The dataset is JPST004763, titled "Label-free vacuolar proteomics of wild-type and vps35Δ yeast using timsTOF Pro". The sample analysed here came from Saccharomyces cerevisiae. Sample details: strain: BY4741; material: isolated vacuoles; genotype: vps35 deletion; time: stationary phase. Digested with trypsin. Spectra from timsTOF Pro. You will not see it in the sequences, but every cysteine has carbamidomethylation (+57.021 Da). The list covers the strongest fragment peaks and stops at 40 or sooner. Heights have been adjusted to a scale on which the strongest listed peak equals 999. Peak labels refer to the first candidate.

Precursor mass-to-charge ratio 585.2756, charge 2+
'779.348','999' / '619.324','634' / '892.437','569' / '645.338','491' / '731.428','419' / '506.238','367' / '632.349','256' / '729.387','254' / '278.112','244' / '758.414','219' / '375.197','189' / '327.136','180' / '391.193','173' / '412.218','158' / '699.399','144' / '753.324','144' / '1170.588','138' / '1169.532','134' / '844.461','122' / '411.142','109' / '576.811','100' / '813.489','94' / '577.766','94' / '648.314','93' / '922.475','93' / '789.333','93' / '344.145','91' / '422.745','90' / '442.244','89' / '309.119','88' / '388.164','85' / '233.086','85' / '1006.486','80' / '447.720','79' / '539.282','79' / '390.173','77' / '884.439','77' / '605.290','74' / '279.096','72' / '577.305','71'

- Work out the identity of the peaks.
  * 375.20 = y3
* 506.24 = y4
* 619.32 = y5
* 779.35 = y6
* 390.17 = y6^2
* 892.44 = y7
* 1006.49 = y8
* 278.11 = b2
* 391.19 = b3
* 1169.53 = precursor
* 388.16 = internal NIC

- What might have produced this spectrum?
  YNICLMAER (99%)